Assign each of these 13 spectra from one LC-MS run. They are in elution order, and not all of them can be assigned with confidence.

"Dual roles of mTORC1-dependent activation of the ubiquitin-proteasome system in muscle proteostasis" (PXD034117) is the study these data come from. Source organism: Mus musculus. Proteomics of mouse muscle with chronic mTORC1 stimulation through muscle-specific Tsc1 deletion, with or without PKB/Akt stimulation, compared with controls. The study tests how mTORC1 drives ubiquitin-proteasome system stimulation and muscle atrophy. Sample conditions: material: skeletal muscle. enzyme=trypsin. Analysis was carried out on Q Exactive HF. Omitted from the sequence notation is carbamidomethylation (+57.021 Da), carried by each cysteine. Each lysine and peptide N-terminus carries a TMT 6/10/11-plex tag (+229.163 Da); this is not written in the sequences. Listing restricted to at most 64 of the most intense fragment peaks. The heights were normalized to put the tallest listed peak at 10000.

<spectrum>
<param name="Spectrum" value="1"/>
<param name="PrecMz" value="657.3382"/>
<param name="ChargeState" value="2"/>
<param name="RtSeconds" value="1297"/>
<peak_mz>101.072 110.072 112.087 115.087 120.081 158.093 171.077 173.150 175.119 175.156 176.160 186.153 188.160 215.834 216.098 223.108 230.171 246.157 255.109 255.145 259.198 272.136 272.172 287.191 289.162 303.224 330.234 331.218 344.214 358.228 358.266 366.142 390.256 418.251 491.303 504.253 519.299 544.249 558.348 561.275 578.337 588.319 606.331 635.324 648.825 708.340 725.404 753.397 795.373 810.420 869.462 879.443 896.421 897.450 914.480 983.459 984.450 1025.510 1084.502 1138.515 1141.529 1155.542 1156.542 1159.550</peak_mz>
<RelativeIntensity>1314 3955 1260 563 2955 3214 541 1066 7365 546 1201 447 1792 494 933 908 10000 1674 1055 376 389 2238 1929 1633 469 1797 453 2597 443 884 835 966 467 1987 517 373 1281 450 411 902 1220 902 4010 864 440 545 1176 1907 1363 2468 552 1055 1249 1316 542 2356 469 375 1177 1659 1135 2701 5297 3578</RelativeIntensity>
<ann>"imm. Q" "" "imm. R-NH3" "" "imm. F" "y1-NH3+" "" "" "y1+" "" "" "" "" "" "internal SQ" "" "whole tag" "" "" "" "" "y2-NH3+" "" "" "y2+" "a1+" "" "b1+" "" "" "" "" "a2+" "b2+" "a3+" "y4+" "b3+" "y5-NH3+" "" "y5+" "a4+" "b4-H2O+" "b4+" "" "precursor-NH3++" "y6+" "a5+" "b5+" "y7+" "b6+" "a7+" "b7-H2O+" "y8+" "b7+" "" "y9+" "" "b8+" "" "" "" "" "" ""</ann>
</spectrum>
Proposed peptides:
#1 TSTSFGSQNR (confidence 99%)
Mods: only the fixed ones

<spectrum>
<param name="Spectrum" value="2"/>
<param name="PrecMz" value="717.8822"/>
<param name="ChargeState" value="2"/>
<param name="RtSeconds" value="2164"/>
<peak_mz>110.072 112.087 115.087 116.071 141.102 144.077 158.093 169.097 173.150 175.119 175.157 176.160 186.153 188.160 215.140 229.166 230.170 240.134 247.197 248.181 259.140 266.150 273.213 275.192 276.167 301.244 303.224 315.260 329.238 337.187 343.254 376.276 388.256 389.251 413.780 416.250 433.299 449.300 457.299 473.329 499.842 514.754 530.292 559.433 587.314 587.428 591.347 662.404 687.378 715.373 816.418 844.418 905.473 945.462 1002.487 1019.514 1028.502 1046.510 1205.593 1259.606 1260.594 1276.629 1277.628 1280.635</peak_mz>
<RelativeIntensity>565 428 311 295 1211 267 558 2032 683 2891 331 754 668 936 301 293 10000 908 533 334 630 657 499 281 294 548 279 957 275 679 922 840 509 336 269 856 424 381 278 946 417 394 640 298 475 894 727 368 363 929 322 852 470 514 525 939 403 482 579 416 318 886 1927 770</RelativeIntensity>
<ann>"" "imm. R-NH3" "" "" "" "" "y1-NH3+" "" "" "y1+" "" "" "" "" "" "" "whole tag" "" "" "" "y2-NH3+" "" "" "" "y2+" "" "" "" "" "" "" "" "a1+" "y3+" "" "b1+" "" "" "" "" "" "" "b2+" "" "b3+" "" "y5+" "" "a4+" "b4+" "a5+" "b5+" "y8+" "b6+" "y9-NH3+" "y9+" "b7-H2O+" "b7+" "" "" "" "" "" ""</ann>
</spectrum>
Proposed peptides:
#1 WNGQETTLTR (confidence 99%)
Mods: only the fixed ones; Source protein: Fatty acid-binding protein, heart (Fabp3, P11404)

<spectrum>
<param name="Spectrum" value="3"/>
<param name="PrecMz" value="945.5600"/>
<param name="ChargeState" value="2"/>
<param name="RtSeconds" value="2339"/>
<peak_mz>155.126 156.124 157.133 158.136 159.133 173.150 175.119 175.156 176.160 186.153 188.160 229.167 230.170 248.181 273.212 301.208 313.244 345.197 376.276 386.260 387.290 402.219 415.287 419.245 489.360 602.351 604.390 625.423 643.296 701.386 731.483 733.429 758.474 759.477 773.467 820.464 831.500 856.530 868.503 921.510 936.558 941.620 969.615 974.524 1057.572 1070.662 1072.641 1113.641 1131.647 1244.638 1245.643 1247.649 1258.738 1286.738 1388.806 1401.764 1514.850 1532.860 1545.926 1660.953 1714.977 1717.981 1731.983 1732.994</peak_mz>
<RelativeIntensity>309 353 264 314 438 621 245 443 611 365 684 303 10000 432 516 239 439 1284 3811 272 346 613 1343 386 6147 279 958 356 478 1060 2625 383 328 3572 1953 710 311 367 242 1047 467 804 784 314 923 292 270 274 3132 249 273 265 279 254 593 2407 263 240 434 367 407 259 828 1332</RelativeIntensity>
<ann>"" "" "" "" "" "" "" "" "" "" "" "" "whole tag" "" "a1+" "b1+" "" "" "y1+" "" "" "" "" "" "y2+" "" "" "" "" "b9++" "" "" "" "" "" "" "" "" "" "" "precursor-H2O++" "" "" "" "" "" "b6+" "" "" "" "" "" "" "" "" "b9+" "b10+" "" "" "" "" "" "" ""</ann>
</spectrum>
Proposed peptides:
#1 AIKEGDEEALK (confidence 90%)
Mods: only the fixed ones; Source protein: Ankyrin repeat and SOCS box protein 2 (Asb2, Q8K0L0)
Likely co-fragmented peptide: NGKPITSEDIK, 2+, precursor 945.07. Ions: 604.390 y3+ | 733.429 y4+ | 820.464 y5+ | 921.510 y6+ | 1131.647 y8+ | 1545.926 y10+

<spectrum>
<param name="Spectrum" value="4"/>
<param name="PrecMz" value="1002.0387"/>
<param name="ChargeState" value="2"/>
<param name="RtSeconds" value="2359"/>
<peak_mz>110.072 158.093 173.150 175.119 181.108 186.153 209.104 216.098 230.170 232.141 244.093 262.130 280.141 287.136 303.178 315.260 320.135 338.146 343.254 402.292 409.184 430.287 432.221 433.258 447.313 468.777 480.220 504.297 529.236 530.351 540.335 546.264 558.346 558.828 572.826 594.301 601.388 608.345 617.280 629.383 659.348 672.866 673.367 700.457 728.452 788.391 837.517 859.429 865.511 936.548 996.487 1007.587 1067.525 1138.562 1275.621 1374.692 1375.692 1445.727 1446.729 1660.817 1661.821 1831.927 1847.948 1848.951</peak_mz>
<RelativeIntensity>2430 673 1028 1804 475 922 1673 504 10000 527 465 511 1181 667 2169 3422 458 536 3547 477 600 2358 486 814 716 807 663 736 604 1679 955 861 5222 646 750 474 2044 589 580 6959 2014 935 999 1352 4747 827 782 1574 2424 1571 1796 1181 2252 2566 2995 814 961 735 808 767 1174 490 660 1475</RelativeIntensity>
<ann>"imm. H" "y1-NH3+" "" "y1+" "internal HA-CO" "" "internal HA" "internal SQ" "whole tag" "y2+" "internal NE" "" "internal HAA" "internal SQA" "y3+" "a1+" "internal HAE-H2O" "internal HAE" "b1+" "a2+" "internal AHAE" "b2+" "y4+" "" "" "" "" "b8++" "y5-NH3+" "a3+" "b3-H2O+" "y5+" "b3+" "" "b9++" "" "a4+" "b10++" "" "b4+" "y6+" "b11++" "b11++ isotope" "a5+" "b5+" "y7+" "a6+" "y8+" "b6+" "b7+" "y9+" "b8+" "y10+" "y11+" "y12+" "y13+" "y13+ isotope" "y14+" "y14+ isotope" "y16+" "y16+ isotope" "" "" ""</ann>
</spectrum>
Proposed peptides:
#1 ISQAVHAAHAEINEAGR (confidence 99%)
Mods: only the fixed ones; Source protein: Ovalbumin (SERPINB14, P01012)

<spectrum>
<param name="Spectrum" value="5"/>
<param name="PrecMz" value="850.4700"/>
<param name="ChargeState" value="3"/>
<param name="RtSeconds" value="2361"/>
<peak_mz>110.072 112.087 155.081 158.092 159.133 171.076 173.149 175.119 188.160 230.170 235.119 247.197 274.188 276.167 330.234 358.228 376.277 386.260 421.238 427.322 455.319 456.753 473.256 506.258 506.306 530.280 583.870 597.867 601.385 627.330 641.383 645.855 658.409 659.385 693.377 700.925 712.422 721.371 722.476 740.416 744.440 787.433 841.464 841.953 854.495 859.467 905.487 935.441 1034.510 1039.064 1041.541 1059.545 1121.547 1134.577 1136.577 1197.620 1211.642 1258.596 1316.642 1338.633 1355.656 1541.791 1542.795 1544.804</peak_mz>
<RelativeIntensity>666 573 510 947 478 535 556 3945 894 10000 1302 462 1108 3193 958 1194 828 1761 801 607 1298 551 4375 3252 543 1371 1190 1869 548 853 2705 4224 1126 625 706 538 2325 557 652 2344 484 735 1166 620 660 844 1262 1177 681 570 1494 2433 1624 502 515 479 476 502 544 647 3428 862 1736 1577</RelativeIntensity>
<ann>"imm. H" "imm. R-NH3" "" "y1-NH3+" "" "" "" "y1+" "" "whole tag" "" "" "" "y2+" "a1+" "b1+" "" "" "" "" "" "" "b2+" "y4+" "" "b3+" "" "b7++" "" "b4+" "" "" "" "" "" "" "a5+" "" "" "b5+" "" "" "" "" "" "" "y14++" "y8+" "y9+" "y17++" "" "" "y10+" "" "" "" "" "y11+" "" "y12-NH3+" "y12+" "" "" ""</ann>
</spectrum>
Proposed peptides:
#1 QDGPLPKPHSVSLNDTETR (confidence 90%)
Mods: only the fixed ones; Source protein: Vesicle-associated membrane protein-associated protein A (Vapa, Q9WV55)

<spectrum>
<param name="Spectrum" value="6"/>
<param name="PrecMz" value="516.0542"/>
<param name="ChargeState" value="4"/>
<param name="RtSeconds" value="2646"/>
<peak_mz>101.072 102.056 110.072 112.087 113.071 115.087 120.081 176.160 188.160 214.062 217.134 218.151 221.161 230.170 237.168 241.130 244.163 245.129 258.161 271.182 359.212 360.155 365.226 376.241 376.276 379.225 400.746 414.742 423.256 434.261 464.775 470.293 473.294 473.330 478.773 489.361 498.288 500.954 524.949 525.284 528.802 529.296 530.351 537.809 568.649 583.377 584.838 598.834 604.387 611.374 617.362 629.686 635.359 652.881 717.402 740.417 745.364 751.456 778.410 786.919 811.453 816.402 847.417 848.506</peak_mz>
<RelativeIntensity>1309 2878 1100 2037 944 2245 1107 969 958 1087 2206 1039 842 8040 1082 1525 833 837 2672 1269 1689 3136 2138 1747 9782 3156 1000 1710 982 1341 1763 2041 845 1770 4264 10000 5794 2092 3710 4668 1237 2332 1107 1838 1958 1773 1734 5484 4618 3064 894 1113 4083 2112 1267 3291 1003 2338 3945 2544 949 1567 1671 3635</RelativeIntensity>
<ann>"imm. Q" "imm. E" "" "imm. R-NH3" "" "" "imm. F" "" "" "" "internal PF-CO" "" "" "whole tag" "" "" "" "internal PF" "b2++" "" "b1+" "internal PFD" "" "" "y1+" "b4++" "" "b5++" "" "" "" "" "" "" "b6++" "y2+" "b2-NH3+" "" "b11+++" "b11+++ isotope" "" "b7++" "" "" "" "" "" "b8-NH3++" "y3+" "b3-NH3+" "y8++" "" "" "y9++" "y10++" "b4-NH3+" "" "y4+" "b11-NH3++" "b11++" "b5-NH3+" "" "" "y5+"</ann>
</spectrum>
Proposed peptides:
#1 ERLEAQTRPFDLK (confidence 99%)
Mods: only the fixed ones; Source protein: Myosin-7 (Myh7, Q91Z83)

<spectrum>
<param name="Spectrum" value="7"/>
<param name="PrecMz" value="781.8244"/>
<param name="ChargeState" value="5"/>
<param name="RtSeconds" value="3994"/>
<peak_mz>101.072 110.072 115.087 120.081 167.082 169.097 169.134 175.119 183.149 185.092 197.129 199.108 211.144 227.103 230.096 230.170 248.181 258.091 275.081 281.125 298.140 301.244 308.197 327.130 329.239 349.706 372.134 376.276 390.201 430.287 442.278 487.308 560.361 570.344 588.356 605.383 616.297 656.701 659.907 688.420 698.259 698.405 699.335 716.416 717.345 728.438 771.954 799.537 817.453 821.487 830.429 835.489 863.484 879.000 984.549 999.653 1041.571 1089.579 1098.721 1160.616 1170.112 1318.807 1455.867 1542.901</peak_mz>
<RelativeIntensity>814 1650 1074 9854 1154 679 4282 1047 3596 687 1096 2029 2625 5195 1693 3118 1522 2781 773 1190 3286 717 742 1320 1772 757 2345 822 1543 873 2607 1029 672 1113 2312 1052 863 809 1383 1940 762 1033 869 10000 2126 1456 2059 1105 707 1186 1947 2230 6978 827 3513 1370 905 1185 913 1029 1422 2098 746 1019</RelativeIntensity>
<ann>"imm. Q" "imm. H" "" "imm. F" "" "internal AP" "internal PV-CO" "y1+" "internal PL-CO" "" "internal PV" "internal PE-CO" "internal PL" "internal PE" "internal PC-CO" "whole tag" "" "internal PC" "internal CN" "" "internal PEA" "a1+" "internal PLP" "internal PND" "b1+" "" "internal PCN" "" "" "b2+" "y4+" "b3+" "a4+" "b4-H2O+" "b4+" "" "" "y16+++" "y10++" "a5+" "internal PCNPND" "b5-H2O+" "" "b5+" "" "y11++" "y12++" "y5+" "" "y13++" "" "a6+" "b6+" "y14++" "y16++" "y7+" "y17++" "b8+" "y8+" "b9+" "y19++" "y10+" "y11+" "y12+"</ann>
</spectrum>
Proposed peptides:
#1 VTGTQFPEAPLPVPCNPNDVSHGYVTVKPGIR (confidence 99%)
Mods: only the fixed ones; Source protein: Bifunctional epoxide hydrolase 2 (Ephx2, P34914)

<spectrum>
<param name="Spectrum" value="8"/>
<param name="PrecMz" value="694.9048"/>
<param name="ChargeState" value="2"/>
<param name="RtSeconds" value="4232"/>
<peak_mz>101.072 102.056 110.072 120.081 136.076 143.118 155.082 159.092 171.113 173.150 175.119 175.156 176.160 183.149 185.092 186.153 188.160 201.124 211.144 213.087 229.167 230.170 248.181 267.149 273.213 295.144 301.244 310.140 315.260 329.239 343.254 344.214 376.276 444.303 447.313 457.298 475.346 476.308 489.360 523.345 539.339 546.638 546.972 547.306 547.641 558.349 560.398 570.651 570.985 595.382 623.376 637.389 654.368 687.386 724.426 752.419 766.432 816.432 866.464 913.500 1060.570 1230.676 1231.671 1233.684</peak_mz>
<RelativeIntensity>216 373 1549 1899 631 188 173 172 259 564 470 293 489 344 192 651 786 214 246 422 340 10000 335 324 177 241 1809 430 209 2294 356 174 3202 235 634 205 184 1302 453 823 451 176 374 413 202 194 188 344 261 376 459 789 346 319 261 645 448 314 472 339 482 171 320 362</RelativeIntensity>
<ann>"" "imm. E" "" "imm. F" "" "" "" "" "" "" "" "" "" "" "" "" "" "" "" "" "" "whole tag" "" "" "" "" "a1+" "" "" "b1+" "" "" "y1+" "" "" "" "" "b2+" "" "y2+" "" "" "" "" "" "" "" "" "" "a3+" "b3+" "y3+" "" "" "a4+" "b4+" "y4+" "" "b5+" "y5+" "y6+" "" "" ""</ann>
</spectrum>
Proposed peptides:
#1 VFFENFK (confidence 99%)
Mods: only the fixed ones; Source protein: Periaxin (Prx, O55103)

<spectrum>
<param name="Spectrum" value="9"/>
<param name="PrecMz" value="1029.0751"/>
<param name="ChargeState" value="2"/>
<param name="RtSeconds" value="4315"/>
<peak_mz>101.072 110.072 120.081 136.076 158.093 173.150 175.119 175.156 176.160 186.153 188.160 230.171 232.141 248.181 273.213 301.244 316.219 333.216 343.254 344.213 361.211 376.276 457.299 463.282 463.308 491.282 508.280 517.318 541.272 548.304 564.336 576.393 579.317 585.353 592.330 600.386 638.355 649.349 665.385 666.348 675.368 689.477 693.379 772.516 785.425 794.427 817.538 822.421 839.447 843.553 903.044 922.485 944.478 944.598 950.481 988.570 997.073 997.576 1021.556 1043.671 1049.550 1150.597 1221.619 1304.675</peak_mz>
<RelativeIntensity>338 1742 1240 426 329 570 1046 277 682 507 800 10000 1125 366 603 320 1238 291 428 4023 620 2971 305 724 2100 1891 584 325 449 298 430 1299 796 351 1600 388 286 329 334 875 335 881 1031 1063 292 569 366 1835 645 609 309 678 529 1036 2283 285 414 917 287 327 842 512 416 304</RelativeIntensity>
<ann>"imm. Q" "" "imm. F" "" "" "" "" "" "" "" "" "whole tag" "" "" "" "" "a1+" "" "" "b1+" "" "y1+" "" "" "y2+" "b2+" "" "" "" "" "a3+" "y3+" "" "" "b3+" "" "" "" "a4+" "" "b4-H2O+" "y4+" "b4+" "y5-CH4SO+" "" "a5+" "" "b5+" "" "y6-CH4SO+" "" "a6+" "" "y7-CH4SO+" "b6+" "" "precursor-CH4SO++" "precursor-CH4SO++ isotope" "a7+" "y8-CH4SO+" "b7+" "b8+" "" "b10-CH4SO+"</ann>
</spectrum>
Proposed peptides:
#1 NFTTEQVTAM(+15.99)LLSK (confidence 99%)
Mods: oxidation on M10; Source protein: Heat shock 70 kDa protein 4 (Hspa4, Q61316)

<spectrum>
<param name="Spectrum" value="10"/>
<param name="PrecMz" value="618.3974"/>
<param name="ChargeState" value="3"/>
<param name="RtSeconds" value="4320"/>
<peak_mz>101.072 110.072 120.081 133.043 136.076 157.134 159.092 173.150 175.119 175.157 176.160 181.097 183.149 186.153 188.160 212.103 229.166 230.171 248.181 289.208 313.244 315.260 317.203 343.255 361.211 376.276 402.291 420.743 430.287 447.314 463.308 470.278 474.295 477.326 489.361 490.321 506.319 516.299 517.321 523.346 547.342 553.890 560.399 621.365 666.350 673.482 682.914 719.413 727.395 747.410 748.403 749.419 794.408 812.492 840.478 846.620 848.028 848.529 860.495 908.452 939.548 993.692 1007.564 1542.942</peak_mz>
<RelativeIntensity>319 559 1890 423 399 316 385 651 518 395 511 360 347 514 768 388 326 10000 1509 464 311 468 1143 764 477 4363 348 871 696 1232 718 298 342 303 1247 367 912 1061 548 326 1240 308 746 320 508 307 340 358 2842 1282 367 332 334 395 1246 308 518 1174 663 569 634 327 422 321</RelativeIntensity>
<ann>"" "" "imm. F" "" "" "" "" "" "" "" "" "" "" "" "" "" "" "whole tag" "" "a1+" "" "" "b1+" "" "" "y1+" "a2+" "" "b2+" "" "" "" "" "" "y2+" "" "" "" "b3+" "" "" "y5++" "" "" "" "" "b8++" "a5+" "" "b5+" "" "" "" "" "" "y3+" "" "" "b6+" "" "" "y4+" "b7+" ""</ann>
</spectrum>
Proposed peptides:
#1 SLSTELFKLK (confidence 50%)
#2 SLSTELFKIK (confidence 50%)
These differ only by I and L, which have the same mass.
Likely co-fragmented peptide: QASPNIVIALAGNK, 3+, precursor 618.71. Ions: 490.321 y2+ | 516.299 b3+ | 547.342 y3+ | 727.395 b5+ | 840.478 b6+ | 939.548 b7+

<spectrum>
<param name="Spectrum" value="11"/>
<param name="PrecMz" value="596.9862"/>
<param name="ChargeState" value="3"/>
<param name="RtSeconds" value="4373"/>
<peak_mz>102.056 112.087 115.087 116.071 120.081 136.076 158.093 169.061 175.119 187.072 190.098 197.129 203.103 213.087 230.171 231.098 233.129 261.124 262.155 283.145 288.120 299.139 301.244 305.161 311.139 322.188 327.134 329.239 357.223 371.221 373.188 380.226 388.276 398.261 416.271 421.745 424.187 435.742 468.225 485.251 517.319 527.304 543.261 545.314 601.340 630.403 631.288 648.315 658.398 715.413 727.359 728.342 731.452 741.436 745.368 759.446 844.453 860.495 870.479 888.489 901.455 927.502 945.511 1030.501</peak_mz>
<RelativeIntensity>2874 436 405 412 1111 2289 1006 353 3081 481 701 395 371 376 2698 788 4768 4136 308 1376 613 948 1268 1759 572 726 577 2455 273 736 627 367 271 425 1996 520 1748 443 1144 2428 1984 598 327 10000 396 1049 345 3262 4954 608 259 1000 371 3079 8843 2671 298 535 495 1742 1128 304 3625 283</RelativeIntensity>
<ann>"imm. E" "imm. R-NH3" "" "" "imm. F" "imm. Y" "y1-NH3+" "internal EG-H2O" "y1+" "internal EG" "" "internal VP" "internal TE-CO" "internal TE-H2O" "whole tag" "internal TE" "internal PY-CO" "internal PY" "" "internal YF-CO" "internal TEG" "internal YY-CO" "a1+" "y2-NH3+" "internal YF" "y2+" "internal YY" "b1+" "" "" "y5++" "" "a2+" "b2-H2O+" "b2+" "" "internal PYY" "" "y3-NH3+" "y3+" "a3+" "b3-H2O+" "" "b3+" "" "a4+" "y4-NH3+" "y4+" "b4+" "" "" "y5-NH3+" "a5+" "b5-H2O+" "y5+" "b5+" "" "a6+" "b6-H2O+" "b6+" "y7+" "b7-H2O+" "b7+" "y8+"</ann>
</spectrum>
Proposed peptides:
#1 VSELTEGVPYYFR (confidence 99%)
Mods: only the fixed ones; Source protein: Titin (Ttn, A2ASS6)

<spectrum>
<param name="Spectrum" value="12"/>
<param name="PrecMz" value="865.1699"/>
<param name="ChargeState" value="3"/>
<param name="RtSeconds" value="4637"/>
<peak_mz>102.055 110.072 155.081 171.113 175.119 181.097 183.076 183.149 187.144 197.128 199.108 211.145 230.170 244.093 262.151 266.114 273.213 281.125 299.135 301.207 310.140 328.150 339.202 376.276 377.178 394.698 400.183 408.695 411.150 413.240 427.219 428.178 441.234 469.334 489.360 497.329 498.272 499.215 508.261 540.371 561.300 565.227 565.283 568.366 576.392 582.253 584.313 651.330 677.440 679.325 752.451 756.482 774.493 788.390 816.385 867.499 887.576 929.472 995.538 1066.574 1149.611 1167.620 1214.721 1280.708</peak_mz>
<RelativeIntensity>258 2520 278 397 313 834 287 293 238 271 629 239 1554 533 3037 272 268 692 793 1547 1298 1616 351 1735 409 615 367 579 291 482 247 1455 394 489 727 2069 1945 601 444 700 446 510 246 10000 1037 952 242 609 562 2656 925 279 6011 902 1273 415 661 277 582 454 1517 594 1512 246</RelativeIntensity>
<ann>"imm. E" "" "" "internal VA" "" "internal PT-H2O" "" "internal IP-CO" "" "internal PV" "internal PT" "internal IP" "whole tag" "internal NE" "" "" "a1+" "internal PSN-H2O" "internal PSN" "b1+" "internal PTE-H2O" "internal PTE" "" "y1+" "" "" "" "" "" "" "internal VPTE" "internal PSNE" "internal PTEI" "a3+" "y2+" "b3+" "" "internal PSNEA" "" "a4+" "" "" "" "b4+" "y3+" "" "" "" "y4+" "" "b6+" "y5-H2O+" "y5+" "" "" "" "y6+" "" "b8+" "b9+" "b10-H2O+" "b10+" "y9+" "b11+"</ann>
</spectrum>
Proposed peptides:
#1 APVAPSNEATIVPTEIPTSLK (confidence 99%)
Mods: only the fixed ones; Source protein: Nascent polypeptide-associated complex subunit alpha, muscle-specific form (Naca, P70670)
Likely co-fragmented peptide: YDGNHIPGSPLQFYVDAINSR, 3+, precursor 864.78. Ions: 175.119 y1+ | 262.151 y2+ | 508.261 b2+ | 565.283 b3+ | 679.325 b4+ | 816.385 b5+ | 929.472 b6+

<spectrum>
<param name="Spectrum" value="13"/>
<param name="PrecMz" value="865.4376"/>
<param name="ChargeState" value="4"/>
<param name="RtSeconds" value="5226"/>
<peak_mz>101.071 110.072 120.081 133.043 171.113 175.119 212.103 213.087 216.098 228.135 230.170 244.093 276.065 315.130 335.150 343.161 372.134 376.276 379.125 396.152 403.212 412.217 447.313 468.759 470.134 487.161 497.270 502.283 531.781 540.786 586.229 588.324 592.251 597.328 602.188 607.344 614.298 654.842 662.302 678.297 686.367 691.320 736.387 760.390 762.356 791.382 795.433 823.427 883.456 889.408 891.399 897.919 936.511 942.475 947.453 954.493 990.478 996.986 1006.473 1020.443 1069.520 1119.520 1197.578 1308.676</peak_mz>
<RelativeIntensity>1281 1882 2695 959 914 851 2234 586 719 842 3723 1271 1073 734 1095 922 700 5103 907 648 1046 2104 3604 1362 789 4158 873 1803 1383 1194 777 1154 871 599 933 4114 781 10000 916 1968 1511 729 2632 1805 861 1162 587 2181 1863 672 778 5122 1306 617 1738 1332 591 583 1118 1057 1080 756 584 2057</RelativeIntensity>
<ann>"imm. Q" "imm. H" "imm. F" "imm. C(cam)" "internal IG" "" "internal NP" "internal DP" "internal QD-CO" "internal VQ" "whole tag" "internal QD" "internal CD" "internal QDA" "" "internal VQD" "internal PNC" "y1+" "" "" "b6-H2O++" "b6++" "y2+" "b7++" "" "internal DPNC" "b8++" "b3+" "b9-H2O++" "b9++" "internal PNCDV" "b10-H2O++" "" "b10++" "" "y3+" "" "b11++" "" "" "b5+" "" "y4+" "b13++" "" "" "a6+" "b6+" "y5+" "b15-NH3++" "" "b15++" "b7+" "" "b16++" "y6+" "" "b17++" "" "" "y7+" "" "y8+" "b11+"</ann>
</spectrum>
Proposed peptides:
#1 TGNPSHIGSIDPNCDVVAVVQDAFECAK (confidence 99%)
Mods: only the fixed ones; Source protein: [Pyruvate dehydrogenase (acetyl-transferring)] kinase isozyme 4, mitochondrial (Pdk4, O70571)
Likely co-fragmented peptide: M(+15.99)DADLSQLQTEVEEAVQECR, 3+, precursor 866.08. Ions: 175.119 y1+ | 335.150 y2+ | 592.251 y4+ | 678.297 b4+ | 691.320 y5+ | 762.356 y6+ | 791.382 b5+ | 891.399 y7+ | 1006.473 b7+ | 1020.443 y8+